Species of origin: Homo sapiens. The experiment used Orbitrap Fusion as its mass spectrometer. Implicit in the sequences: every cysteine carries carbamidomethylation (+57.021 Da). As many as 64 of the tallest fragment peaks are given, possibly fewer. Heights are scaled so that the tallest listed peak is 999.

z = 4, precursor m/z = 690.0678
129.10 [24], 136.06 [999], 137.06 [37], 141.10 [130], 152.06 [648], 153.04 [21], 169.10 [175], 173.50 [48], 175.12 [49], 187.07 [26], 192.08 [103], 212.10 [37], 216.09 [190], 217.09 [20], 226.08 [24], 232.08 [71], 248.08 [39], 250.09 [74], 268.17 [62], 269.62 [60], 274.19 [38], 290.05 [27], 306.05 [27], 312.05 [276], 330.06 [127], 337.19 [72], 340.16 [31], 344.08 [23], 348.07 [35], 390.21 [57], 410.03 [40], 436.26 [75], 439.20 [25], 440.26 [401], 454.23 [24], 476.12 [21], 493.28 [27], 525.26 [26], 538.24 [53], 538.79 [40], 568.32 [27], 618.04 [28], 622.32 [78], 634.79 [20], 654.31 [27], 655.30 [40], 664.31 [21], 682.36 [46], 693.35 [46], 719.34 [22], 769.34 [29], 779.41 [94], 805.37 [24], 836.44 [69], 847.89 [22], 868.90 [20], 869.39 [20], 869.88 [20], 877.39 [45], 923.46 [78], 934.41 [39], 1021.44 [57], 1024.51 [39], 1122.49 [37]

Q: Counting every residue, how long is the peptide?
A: Number of residues: 26.

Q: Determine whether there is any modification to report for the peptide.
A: Yes, the following: phosphorylation on S24.

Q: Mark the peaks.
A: 440.26 (y4-H3PO4), 169.10 (b2), 141.10 (a2), 779.41 (y7-H3PO4), 622.32 (b7), 923.46 (y9-H3PO4), 436.26 (b5), 337.19 (b4), 836.44 (y8-H3PO4), 268.17 (int PAV), 269.62 (y4++), 1021.44 (y9), 390.21 (y7-H3PO4++), 538.24 (y4), 175.12 (y1), 682.36 (y6-H3PO4), 693.35 (b8), 877.39 (y7), 1024.51 (y10-H3PO4), 934.41 (y8), 274.19 (y2), 1122.49 (y10), 340.16 (int PNQ), 493.28 (b6), 568.32 (y5-H3PO4), 525.26 (int PAVGEA), 439.20 (y7++), 454.23 (int PAVGE), 869.88 (b17++ M+2), 868.90 (b17++), 869.39 (b17++ M+1)

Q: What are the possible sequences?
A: PAPAVGEAEDKENQQATSGPNQPS(ph)VR - high

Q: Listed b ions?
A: b2, b4, b5, b6, b7, b8 and b17.

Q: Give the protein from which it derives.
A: Y-box-binding protein 3 (YBX3, P16989), residues 301 to 326.